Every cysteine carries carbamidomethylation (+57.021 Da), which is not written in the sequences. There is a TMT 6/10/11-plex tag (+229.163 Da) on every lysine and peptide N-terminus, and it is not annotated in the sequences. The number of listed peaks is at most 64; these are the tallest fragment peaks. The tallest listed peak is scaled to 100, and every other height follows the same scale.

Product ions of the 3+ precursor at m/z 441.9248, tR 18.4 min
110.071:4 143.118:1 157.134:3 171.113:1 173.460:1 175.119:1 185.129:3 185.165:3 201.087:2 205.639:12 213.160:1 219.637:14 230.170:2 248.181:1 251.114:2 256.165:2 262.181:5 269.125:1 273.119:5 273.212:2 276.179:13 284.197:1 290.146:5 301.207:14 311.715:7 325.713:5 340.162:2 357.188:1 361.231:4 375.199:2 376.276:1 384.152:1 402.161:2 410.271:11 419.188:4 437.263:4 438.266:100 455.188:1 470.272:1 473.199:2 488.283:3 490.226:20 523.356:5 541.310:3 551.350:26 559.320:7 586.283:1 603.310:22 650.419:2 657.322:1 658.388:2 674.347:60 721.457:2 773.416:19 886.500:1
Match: AHLVALAERD
Certainty: very high
PTMs: only the fixed ones | Monoisotopic mass: 1322.7509 Da | Precursor mass error: +1.2 ppm | Bonds covered: 8 of 9 | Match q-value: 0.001 | From protein: Proteasome subunit alpha type-6 (PSMA6, P60900) | Position in protein: 237-246 | Precursor neutral mass: 1322.753 Da | Specificity: one end was not made by the enzyme | Residues whose order the peaks leave open: R9-D10
Fragment assignments: 290.146: y2; 419.188: y3; 490.226: y4; 603.310: y5; 674.347: y6; 773.416: y7; 886.500: y8; 301.207: b1; 438.266: b2; 219.637: b2^2+; 551.350: b3; 276.179: b3^2+; 650.419: b4; 325.713: b4^2+; 721.457: b5; 361.231: b5^2+; 273.119: y2-17; 402.161: y3-17; 473.199: y4-17; 586.283: y5-17; 657.322: y6-17; 273.212: a1; 410.271: a2; 523.356: a3; 143.118: int VA-28; 157.134: int AL-28; 171.113: int VA; 185.129: int AL; 185.165: int LV-28; 201.087: int AE; 213.160: int LV; 256.165: int ALA; 284.197: int LVA; 357.188: int AER; 470.272: int LAER; 110.071: H immonium; 230.170: cleaved tag

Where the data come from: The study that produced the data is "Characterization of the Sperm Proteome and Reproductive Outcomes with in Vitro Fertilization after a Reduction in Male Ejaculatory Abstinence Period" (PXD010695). The sample derives from Homo sapiens. Experimental condition: material: sperm from semen; clinical group: normal. The proteins were cleaved with trypsin. Acquisition details: instrument Orbitrap Fusion, fragmentation HCD.